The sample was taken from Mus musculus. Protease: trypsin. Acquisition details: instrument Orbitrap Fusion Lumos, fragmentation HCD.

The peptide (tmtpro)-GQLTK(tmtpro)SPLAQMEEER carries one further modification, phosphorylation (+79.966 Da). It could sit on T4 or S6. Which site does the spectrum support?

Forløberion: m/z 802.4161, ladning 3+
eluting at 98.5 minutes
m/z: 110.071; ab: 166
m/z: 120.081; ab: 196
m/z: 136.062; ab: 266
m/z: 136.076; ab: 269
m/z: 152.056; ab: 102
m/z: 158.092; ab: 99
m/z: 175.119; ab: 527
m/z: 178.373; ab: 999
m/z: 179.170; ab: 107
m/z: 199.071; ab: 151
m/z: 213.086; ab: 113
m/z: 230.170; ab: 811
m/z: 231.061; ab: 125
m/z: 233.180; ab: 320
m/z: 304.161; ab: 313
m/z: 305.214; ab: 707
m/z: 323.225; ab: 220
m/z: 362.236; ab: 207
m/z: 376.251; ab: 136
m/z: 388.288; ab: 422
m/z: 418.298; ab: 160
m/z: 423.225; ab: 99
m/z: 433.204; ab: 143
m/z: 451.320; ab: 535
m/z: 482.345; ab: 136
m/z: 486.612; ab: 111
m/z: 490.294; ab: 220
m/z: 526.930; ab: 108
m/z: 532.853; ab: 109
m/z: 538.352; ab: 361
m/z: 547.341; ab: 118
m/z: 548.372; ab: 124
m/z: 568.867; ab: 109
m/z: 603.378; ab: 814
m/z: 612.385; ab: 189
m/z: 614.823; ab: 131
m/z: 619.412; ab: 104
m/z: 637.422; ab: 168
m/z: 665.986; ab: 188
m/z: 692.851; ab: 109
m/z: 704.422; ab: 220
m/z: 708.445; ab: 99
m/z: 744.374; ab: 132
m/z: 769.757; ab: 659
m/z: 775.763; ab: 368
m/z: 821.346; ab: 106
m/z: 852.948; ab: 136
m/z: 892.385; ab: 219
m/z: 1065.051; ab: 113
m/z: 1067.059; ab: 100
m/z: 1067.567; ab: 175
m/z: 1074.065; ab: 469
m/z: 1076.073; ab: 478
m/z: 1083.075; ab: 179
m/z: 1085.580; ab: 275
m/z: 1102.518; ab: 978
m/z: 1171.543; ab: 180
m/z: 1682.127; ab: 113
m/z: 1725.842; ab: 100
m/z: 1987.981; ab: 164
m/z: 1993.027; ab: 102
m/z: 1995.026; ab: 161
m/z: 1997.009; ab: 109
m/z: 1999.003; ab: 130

The modification is assigned to S6: (tmtpro)-GQLTK(tmtpro)S(ph)PLAQMEEER. Judged by b5^2+ at 568.867 and b4 at 704.422, the fit is to S6 and not to T4.

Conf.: high
Annotation:
175.119	y1 +R
304.161	y2 +E
433.204	y3 +E
821.346	y6 +QME
892.385	y7 +A
1102.518	y9 +PL
362.236	b1 +(tmtpro)-G
490.294	b2 +Q
603.378	b3 +L
704.422	b4 +T
568.867	b5^2+ +K(tmtpro)
158.092	y1-NH3
1171.543	y10-H3PO4
852.948	y12-H3PO4^2+
708.445	b8-H3PO4^2+
769.757	parent-H3PO4^3+
305.214	intact tag